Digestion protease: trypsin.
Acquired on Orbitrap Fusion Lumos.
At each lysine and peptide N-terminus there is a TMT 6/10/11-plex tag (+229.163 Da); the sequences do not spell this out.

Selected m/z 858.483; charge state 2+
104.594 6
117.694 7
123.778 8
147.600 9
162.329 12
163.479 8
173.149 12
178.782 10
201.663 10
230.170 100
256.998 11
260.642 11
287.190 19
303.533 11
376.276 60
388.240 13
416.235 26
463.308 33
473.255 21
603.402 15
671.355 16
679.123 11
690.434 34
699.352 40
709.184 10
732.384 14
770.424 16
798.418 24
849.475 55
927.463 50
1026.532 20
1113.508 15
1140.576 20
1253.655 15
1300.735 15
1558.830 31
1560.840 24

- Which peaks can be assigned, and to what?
    376.276 y1
  463.308 y2
  690.434 y4
  1300.735 y10
  287.190 b1
  416.235 b2
  473.255 b3
  699.352 b5
  798.418 b6
  927.463 b7
  1026.532 b8
  1140.576 b9
  1253.655 b10
  388.240 a2
  671.355 a5
  770.424 a6
  849.475 precursor-18^2
  230.170 whole tag

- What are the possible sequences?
  1) GEGPEVEVNLSK 99%

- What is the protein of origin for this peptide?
  AHNAK nucleoprotein (AHNAK, A0A8P0TN04), residues 3275 to 3286.

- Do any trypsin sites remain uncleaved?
  It has none.

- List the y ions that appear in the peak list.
  y1, y2, y4 and y10.